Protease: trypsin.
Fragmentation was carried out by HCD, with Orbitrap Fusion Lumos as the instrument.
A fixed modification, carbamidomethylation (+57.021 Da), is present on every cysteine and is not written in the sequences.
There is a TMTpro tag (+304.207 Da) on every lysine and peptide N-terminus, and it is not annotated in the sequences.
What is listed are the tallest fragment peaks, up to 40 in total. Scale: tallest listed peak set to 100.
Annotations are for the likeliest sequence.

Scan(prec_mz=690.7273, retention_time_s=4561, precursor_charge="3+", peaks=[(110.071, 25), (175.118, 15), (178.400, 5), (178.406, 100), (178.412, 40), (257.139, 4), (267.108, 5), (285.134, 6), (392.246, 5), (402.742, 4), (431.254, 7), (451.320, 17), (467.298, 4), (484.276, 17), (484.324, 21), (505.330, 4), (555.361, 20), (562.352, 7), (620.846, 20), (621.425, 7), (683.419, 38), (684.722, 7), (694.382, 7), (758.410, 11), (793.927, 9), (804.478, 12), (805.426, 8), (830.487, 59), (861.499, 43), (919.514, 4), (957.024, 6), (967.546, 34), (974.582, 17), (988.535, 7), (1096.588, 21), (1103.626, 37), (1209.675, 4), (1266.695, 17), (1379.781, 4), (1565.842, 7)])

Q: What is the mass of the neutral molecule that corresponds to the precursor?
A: Applying (m/z − 1.00728) × 3 yields 2069.160 Da.

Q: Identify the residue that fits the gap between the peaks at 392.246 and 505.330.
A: A gap of 113.084 fits leucine or isoleucine (L/I), residue mass 113.084.

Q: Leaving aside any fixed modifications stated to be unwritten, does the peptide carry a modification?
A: No, none to report.

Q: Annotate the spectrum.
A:
* 175.118 = y1
* 484.324 = y4
* 555.361 = y5
* 683.419 = y6
* 830.487 = y7
* 967.546 = y8
* 484.276 = y8^2
* 1096.588 = y9
* 1209.675 = y10
* 1266.695 = y11
* 1379.781 = y12
* 1565.842 = y14
* 392.246 = b1
* 505.330 = b2
* 562.352 = b3
* 804.478 = b5
* 861.499 = b6
* 974.582 = b7
* 1103.626 = b8
* 620.846 = b9^2
* 694.382 = b10^2
* 758.410 = b11^2
* 793.927 = b12^2
* 467.298 = y4-17
* 684.722 = precursor-18^3
* 257.139 = internal HF-28
* 267.108 = internal EH
* 285.134 = internal HF
* 110.071 = imm. H

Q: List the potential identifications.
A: SLGELGLEHFQAPLVR
Est. probability: 0.99
Alternative assignments: n/a

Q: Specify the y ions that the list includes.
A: y1, y4, y5, y6, y7, y8, y9, y10, y11, y12 and y14.

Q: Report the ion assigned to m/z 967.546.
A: The ion at m/z 967.546 is y8, corresponding to the last 8 residues (HFQAPLVR), charge 1+.

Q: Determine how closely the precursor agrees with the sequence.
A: The m/z should be 690.7271 in theory, so the error is +0.3 ppm.